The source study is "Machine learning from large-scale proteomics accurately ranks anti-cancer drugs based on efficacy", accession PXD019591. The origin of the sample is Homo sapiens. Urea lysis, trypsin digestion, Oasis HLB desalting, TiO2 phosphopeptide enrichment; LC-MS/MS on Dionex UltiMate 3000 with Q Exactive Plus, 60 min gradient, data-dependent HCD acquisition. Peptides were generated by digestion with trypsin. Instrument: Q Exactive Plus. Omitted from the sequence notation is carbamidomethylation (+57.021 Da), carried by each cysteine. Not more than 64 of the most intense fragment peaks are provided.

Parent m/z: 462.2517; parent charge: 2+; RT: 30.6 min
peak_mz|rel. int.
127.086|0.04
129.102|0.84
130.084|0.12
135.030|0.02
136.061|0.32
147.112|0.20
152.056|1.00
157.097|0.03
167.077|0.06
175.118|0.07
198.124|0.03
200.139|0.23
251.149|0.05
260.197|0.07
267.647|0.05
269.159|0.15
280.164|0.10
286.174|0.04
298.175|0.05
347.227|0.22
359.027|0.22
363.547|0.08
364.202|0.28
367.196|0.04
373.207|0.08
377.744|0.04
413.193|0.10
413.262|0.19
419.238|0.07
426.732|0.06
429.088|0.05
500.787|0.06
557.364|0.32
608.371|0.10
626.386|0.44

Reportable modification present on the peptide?
Yes, namely phosphorylation on S3.

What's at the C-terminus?
K (lysine).

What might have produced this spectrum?
#1 AKS[Phospho]PISLK | 90%

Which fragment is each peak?
  129.102 y1-H2O
  130.084 y1-NH3
  147.112 y1
  200.139 b2
  260.197 y2
  269.159 b3-H3PO4
  280.164 internal PIS-H2O
  298.175 internal PIS
  347.227 y3
  377.744 y7-H3PO4(2+)
  413.262 precursor-H3PO4(2+)
  426.732 y7(2+)
  557.364 y5
  626.386 y6-H3PO4

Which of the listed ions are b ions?
b2.

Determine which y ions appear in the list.
y1, y2, y3, y5 and y7.